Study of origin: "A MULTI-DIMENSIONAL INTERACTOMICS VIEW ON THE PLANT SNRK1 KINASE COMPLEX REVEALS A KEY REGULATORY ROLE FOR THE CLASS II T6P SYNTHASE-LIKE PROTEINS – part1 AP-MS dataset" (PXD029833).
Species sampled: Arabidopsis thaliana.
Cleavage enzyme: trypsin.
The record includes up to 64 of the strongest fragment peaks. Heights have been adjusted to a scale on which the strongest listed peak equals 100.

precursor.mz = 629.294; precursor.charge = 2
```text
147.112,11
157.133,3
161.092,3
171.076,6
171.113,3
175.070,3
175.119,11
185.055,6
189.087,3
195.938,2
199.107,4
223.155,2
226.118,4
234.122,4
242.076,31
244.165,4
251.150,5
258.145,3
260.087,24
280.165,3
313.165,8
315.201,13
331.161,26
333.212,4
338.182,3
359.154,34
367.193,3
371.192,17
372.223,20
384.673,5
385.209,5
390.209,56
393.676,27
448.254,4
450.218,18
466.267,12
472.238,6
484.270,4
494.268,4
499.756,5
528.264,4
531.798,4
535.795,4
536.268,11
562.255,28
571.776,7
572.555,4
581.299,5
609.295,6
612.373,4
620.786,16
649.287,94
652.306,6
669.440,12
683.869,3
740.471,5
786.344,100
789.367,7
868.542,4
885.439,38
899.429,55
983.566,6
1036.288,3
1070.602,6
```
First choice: DSGVLHSGDAGSR 0.99
Mods: none; Chemical formula: C49H80N18O21; Theoretical neutral mass: 1256.5745 Da; Share of listed intensity explained: 67%; Bond coverage: 9 of 12; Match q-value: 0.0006; Stretches of unproven order: G8-D9, A10-S12
What each peak is:
```text
147.112,11 (?)
157.133,3 (?)
161.092,3 (?)
171.076,6 (?)
171.113,3 (?)
175.070,3 (a2)
175.119,11 (y1)
185.055,6 (b2-H2O)
189.087,3 (?)
195.938,2 (?)
199.107,4 (?)
223.155,2 (internal LH-CO)
226.118,4 (?)
234.122,4 (?)
242.076,31 (b3-H2O)
244.165,4 (?)
251.150,5 (internal LH)
258.145,3 (?)
260.087,24 (b3)
280.165,3 (?)
313.165,8 (?)
315.201,13 (?)
331.161,26 (a4)
333.212,4 (?)
338.182,3 (internal LHS)
359.154,34 (b4)
367.193,3 (?)
371.192,17 (?)
372.223,20 (?)
384.673,5 (y8-H2O²⁺)
385.209,5 (?)
390.209,56 (y4)
393.676,27 (y8²⁺)
448.254,4 (?)
450.218,18 (y9²⁺)
466.267,12 (?)
472.238,6 (b5)
484.270,4 (?)
494.268,4 (?)
499.756,5 (y10²⁺)
528.264,4 (y11²⁺)
531.798,4 (?)
535.795,4 (?)
536.268,11 (?)
562.255,28 (y6)
571.776,7 (y12²⁺)
572.555,4 (?)
581.299,5 (a6)
609.295,6 (b6)
612.373,4 (?)
620.786,16 (?)
649.287,94 (y7)
652.306,6 (?)
669.440,12 (?)
683.869,3 (?)
740.471,5 (?)
786.344,100 (y8)
789.367,7 (?)
868.542,4 (?)
885.439,38 (?)
899.429,55 (y9)
983.566,6 (?)
1036.288,3 (?)
1070.602,6 (?)
```